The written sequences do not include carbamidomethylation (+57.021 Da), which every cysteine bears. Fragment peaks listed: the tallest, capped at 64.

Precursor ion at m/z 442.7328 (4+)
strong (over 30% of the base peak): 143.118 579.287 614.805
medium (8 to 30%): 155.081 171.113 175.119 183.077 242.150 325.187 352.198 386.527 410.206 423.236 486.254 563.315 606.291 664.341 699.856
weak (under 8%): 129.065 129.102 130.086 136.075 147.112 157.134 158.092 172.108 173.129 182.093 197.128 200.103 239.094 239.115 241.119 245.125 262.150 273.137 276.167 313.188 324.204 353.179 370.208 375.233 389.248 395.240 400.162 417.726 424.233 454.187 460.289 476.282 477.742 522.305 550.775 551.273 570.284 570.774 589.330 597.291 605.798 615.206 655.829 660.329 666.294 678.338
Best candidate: QAGLAVAGEHRDSTLSR (confidence 0.99)
Elemental formula: C72H122N26O26
Explained intensity: 83%
Cleavages seen: 14 of 16
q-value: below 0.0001
Protein's organism: Caulobacter vibrioides
Observed mass: 1766.902 Da
Stretches of unproven order: Q1-A2, G3-L4
Matched peaks: [(175.119, "y1"), (262.150, "y2"), (375.233, "y3"), (476.282, "y4"), (563.315, "y5"), (678.338, "y6"), (417.726, "y7 2+"), (486.254, "y8 2+"), (550.775, "y9 2+"), (579.287, "y10 2+"), (386.527, "y10 3+"), (614.805, "y11 2+"), (410.206, "y11 3+"), (664.341, "y12 2+"), (699.856, "y13 2+"), (200.103, "b2"), (370.208, "b4"), (158.092, "y1-NH3"), (245.125, "y2-NH3"), (660.329, "y6-H2O"), (477.742, "y8-NH3 2+"), (570.284, "y10-H2O 2+"), (570.774, "y10-NH3 2+"), (605.798, "y11-H2O 2+"), (606.291, "y11-NH3 2+"), (655.829, "y12-NH3 2+"), (182.093, "b2-H2O"), (183.077, "b2-NH3"), (239.115, "b3-H2O"), (352.198, "b4-H2O"), (353.179, "b4-NH3"), (423.236, "b5-H2O"), (522.305, "b6-H2O"), (172.108, "a2"), (129.065, "internal AG"), (143.118, "internal GL-CO"), (171.113, "internal GL"), (242.150, "internal AGL"), (313.188, "internal AGLA"), (551.273, "y9 2+ isotope")]

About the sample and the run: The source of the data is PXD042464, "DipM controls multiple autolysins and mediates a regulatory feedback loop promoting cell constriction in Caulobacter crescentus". Species of origin: Caulobacter vibrioides. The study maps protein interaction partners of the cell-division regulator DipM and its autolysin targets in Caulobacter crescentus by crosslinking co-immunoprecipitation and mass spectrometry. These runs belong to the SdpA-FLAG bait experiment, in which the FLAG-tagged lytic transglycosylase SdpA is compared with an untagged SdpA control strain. The sample: strain: NA1000 derivative; material: cells; extract: anti-FLAG co-immunoprecipitation after formaldehyde crosslinking. Enzyme: trypsin. The instrument in this experiment was Q Exactive Plus; ions were fragmented by HCD.